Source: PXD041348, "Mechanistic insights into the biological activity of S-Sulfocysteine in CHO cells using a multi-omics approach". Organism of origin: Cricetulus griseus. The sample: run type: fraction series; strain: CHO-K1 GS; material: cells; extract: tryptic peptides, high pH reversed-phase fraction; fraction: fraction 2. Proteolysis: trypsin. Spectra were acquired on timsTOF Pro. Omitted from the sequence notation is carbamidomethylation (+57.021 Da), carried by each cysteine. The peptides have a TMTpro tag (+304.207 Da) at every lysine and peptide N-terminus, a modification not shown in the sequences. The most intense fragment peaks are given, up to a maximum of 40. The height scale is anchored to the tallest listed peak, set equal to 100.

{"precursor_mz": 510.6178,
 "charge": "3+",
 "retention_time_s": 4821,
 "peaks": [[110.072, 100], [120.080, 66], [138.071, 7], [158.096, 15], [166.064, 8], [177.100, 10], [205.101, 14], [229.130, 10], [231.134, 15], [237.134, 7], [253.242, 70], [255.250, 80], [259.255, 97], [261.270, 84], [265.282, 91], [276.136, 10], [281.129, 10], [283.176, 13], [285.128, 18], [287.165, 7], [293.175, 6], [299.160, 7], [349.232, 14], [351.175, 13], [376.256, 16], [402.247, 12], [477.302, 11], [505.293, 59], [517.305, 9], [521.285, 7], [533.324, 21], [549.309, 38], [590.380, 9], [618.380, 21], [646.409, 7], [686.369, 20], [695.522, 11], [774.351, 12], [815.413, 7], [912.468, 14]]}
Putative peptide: AEIPEHFGAVR (firm)
Matched intensity: 37% | Cleavages seen: 7 of 10 | Neutral mass: 1528.832 Da | Peptide ends: one end was not made by the enzyme
Annotation: 402.247 [y4], 549.309 [y5], 686.369 [y6], 815.413 [y7], 912.468 [y8], 376.256 [b1], 505.293 [b2], 618.380 [b3], 477.302 [a2], 590.380 [a3], 276.136 [int(FGA)], 110.072 [imm(H)], 120.080 [imm(F)]